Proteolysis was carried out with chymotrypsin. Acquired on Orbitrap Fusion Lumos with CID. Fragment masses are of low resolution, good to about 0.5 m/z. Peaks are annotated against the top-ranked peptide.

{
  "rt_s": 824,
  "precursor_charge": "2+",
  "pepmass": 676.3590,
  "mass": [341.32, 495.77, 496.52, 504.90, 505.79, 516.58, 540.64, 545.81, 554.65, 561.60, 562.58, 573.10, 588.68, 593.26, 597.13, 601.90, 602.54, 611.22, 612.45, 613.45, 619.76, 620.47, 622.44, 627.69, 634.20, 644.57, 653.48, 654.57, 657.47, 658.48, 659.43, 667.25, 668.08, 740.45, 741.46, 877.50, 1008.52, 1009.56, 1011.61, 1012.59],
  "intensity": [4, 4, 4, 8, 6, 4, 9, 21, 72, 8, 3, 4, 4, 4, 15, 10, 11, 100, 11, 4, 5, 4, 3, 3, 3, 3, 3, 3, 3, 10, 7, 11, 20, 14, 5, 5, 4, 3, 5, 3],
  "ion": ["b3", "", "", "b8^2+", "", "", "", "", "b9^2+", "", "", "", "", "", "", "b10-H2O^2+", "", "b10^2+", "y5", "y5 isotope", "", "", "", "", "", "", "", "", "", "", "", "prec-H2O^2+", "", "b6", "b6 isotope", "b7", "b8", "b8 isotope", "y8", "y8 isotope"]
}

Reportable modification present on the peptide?
Negative.

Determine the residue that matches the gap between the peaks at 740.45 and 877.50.
The two peaks differ by 137.05; this matches histidine (H), residue mass 137.06.

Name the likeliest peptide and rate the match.
PNEKRDHMVLL
Match confidence: very high, 99%

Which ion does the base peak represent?
At m/z 611.22: b10^2+, corresponding to the first 10 residues (PNEKRDHMVL), charge 2+.